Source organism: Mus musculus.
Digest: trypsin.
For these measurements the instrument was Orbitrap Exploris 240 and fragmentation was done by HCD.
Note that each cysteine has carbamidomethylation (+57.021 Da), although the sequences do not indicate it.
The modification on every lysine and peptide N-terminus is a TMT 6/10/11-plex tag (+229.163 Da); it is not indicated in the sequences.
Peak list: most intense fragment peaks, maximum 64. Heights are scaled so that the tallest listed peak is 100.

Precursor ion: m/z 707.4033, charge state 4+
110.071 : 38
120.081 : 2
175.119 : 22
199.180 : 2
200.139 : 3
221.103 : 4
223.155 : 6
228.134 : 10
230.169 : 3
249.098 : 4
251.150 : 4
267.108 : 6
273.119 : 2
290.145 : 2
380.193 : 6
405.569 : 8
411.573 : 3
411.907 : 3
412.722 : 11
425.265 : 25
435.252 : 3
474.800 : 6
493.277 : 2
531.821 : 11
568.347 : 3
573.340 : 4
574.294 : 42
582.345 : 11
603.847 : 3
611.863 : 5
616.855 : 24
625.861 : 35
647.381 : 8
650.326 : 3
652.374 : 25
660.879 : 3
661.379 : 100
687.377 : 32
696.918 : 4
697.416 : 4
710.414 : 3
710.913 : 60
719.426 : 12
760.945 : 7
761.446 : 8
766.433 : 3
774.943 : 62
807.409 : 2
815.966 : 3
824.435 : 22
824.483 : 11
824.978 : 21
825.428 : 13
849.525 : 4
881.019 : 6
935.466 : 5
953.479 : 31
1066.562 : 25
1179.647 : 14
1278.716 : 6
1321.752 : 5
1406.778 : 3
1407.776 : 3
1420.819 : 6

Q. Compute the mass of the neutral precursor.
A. The expression (m/z − 1.00728) × 4 evaluates to 2825.584 Da.

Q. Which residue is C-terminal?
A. It is arginine (R).

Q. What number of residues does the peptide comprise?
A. 21 residues long.

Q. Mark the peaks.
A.
m/z 175.12: y1 +R
m/z 290.15: y2 +D
m/z 574.29: y5 +GNL
m/z 687.38: y6 +I
m/z 824.44: y7 +H
m/z 412.72: y7^2+
m/z 953.48: y8 +E
m/z 1066.56: y9 +I
m/z 1179.65: y10 +L
m/z 1278.72: y11 +V
m/z 1406.78: y12 +Q
m/z 849.53: b3 +KFD
m/z 425.27: b3^2+
m/z 474.80: b4^2+ +V
m/z 531.82: b5^2+ +N
m/z 582.35: b6^2+ +T
m/z 625.86: b7^2+ +S
m/z 1321.75: b8 +A
m/z 661.38: b8^2+
m/z 1420.82: b9 +V
m/z 710.91: b9^2+
m/z 774.94: b10^2+ +Q
m/z 824.48: b11^2+ +V
m/z 881.02: b12^2+ +L
m/z 273.12: y2-17
m/z 807.41: y7-17
m/z 935.47: y8-18
m/z 573.34: b6-18^2+
m/z 616.86: b7-18^2+
m/z 652.37: b8-18^2+
m/z 766.43: b10-17^2+
m/z 815.97: b11-17^2+
m/z 200.14: internal VQ-28
m/z 223.16: internal HI-28
m/z 228.13: internal VQ
m/z 249.10: internal EH-18
m/z 251.15: internal HI
m/z 267.11: internal EH
m/z 380.19: internal IEH
m/z 493.28: internal LIEH
m/z 110.07: imm(H)
m/z 120.08: imm(F)
m/z 230.17: cleaved tag
m/z 824.98: b11^2+ isotope
m/z 1407.78: y12 isotope

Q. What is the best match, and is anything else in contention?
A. KFDVNTSAVQVLIEHIGNLDR [0.99]

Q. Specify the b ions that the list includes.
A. b3, b4, b5, b6, b7, b8, b9, b10, b11 and b12.

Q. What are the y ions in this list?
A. y1, y2, y5, y6, y7, y8, y9, y10, y11 and y12.

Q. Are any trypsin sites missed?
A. Missed cleavages: 1; C-terminal to K1.